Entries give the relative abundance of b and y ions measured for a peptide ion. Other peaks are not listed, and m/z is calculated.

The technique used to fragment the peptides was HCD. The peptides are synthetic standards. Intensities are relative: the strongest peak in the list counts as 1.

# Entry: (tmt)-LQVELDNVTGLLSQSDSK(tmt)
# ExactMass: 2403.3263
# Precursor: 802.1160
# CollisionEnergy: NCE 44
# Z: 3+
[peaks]
699.424 (1.00) = b4; 927.535 (0.81) = b6;
1041.578 (0.73) = b7; 471.313 (0.65) = b2;
463.308 (0.64) = y2; 343.254 (0.59) = b1;
376.276 (0.58) = y1; 570.381 (0.53) = b3;
665.367 (0.31) = y4; 812.508 (0.30) = b5;
880.457 (0.29) = y6; 578.335 (0.21) = y3;
793.425 (0.15) = y5; 993.541 (0.12) = y7;
1163.647 (0.09) = y9; 1298.715 (0.09) = b10;
1140.646 (0.08) = b8; 682.385 (0.04) = y11²⁺

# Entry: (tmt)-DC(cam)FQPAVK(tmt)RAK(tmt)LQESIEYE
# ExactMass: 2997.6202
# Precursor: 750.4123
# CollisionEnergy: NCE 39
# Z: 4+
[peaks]
148.060 (1.00) = y1; 311.124 (0.87) = y2;
345.197 (0.83) = b1; 505.228 (0.83) = b2;
816.458 (0.74) = b10²⁺; 780.355 (0.47) = b4;
652.296 (0.41) = b3; 816.133 (0.34) = b15³⁺;
787.122 (0.29) = b14³⁺; 896.842 (0.15) = b17³⁺;
853.828 (0.13) = b16³⁺; 702.889 (0.09) = b8²⁺;
744.108 (0.08) = b13³⁺; 1344.759 (0.07) = b17²⁺;
663.727 (0.06) = b11³⁺; 701.422 (0.05) = b12³⁺;
740.432 (0.04) = y15³⁺

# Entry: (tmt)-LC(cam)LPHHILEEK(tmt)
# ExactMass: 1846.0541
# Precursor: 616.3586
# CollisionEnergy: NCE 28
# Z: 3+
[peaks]
747.445 (1.00) = y4; 850.481 (0.86) = b5;
494.273 (0.58) = b6²⁺; 860.529 (0.48) = y5;
634.361 (0.37) = y3; 505.318 (0.22) = y2;
425.744 (0.21) = b5²⁺; 503.285 (0.21) = b2;
550.815 (0.21) = b7²⁺; 376.276 (0.19) = y1;
499.298 (0.19) = y6²⁺; 997.588 (0.11) = y6;
607.357 (0.08) = b8²⁺; 713.422 (0.07) = b4;
343.254 (0.06) = b1; 671.879 (0.03) = b9²⁺;
736.400 (0.03) = b10²⁺; 987.540 (0.03) = b6;
672.896 (0.02) = y9²⁺; 752.911 (0.02) = y10²⁺;
1134.647 (0.02) = y7; 1231.700 (0.02) = y8;
567.827 (0.01) = y7²⁺

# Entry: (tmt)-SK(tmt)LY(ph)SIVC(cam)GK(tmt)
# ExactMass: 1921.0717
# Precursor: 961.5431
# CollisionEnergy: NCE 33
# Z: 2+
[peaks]
593.328 (1.00) = y3; 433.297 (0.60) = y2;
376.276 (0.55) = y1; 674.460 (0.54) = b2;
692.396 (0.45) = y4; 1329.758 (0.41) = b7;
803.446 (0.38) = y9²⁺; 892.512 (0.34) = y6;
1248.626 (0.34) = y8; 787.544 (0.25) = b3;
1135.542 (0.22) = y7; 805.480 (0.21) = y5;
317.202 (0.19) = b1; 1030.574 (0.19) = b4;
1230.690 (0.19) = b6

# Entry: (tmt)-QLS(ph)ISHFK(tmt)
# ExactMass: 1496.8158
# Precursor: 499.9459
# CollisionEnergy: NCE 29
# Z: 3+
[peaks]
523.344 (1.00) = y2; 330.705 (0.63) = y3²⁺;
376.276 (0.52) = y1; 374.221 (0.21) = y4²⁺;
430.763 (0.15) = y5²⁺; 660.403 (0.08) = y3;
471.313 (0.06) = b2; 358.229 (0.05) = b1;
488.247 (0.04) = b6²⁺; 747.435 (0.04) = y4;
120.081 (0.02) = imm. F; 838.427 (0.01) = b5

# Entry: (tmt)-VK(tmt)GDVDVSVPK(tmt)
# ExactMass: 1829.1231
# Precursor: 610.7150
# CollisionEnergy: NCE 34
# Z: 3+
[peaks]
473.328 (1.00) = y2; 536.824 (0.76) = b6²⁺;
429.776 (0.53) = b4²⁺; 629.874 (0.40) = b8²⁺;
586.358 (0.19) = b7²⁺; 659.429 (0.13) = y4;
679.408 (0.11) = b9²⁺; 758.497 (0.11) = y5;
237.168 (0.10) = y2²⁺; 376.276 (0.08) = y1;
572.397 (0.07) = y3; 479.310 (0.05) = b5²⁺;
972.593 (0.04) = y7; 329.239 (0.03) = b1;
873.524 (0.03) = y6; 1072.640 (0.03) = b6;
343.752 (0.02) = b2²⁺; 751.453 (0.02) = y10²⁺;
858.545 (0.02) = b4; 1258.741 (0.02) = b8;
286.702 (0.01) = y3²⁺; 372.263 (0.01) = b3²⁺;
1357.809 (0.01) = b9

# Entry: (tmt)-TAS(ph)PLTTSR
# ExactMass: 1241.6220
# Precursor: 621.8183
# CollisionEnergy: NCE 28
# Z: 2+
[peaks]
674.383 (1.00) = y6; 175.119 (0.20) = y1;
363.199 (0.11) = y3; 464.246 (0.11) = y4;
569.253 (0.08) = b3; 779.390 (0.08) = b5;
331.218 (0.07) = b1; 402.255 (0.07) = b2;
262.151 (0.05) = y2; 912.419 (0.04) = y8;
1068.518 (0.04) = b8

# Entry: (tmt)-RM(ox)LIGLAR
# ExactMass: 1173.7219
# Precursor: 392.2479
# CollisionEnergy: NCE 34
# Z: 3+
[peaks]
416.262 (1.00) = y4; 175.119 (0.54) = y1;
529.346 (0.29) = y5; 193.639 (0.28) = b1²⁺;
642.430 (0.14) = y6; 246.156 (0.13) = y2;
359.240 (0.09) = y3; 408.752 (0.06) = b5²⁺;
267.157 (0.03) = b2²⁺; 386.271 (0.03) = b1;
465.294 (0.03) = b6²⁺; 180.124 (0.02) = y3²⁺;
500.812 (0.02) = b7²⁺; 323.699 (0.01) = b3²⁺;
380.241 (0.01) = b4²⁺; 816.496 (0.01) = b5

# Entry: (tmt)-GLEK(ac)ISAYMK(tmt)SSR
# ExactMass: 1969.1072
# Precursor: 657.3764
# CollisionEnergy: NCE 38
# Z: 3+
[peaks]
699.424 (1.00) = b4; 175.119 (0.61) = y1;
529.318 (0.57) = b3; 350.216 (0.51) = b4²⁺;
721.405 (0.38) = y10²⁺; 898.505 (0.38) = b12²⁺;
1158.614 (0.36) = y8; 400.276 (0.33) = b2;
579.811 (0.29) = y8²⁺; 812.508 (0.29) = b5;
287.192 (0.26) = b1; 450.274 (0.26) = b6²⁺;
785.927 (0.23) = y11²⁺; 349.183 (0.19) = y3;
636.353 (0.18) = y9²⁺; 811.473 (0.17) = b10²⁺;
1000.545 (0.16) = y6; 500.776 (0.15) = y6²⁺;
536.295 (0.15) = y7²⁺; 842.469 (0.14) = y12²⁺;
970.577 (0.14) = b7; 406.758 (0.13) = b5²⁺;
837.481 (0.13) = y5; 262.151 (0.11) = y2;
419.244 (0.10) = y5²⁺; 706.441 (0.10) = y4;
1071.582 (0.10) = y7; 854.989 (0.09) = b11²⁺;
1271.698 (0.09) = y9; 353.724 (0.08) = y4²⁺;
485.792 (0.06) = b7²⁺; 1133.640 (0.04) = b8;
1441.803 (0.03) = y10

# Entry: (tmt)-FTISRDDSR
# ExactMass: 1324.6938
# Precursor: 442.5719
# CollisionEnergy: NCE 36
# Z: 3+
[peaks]
262.151 (1.00) = y2; 532.782 (0.39) = b7²⁺;
478.286 (0.37) = b2; 377.239 (0.17) = b1;
175.119 (0.14) = y1; 377.178 (0.10) = y3;
492.205 (0.10) = y4; 475.269 (0.09) = b6²⁺;
591.370 (0.09) = b3; 576.298 (0.05) = b8²⁺;
678.402 (0.04) = b4; 417.755 (0.03) = b5²⁺;
368.173 (0.01) = y6²⁺; 424.715 (0.01) = y7²⁺

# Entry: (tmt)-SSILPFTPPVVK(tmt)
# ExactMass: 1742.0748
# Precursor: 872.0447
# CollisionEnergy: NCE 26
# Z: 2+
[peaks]
630.402 (1.00) = b4; 768.518 (0.50) = y5;
1113.687 (0.45) = y8; 517.318 (0.33) = b3;
975.571 (0.26) = b7; 376.276 (0.19) = y1;
475.344 (0.08) = y2; 404.234 (0.07) = b2;
869.566 (0.07) = y6; 874.524 (0.07) = b6;
1226.771 (0.07) = y9; 317.202 (0.05) = b1;
671.465 (0.04) = y4; 1367.814 (0.03) = b11;
557.347 (0.02) = y8²⁺; 613.889 (0.02) = y9²⁺;
727.455 (0.02) = b5; 1016.634 (0.02) = y7;
1268.745 (0.02) = b10; 1426.887 (0.01) = y11

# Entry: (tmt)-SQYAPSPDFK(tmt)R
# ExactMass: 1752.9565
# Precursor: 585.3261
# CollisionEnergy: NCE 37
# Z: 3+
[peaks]
340.226 (1.00) = y3²⁺; 679.361 (0.56) = b4;
608.324 (0.55) = b3; 445.261 (0.46) = b2;
175.119 (0.30) = y1; 538.309 (0.23) = y7²⁺;
446.266 (0.22) = y5²⁺; 317.202 (0.15) = b1;
790.430 (0.15) = b10²⁺; 863.446 (0.12) = b6;
573.827 (0.11) = y8²⁺; 655.359 (0.08) = y9²⁺;
891.525 (0.08) = y5; 719.388 (0.07) = y10²⁺;
776.414 (0.05) = b5; 978.557 (0.05) = y6;
1146.647 (0.05) = y8; 266.692 (0.03) = y2²⁺;
794.472 (0.02) = y4; 1309.710 (0.02) = y9;
397.740 (0.01) = y4²⁺; 489.782 (0.01) = y6²⁺;
532.377 (0.01) = y2

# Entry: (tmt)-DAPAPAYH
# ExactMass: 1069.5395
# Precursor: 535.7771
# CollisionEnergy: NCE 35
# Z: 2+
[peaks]
156.077 (1.00) = y1; 584.324 (0.36) = b4;
752.414 (0.30) = b6; 319.140 (0.17) = y2;
416.234 (0.16) = b2; 915.477 (0.13) = b7;
345.197 (0.09) = b1; 487.230 (0.08) = y4;
513.287 (0.05) = b3; 681.377 (0.02) = b5;
390.177 (0.01) = y3; 655.320 (0.01) = y6;
726.357 (0.01) = y7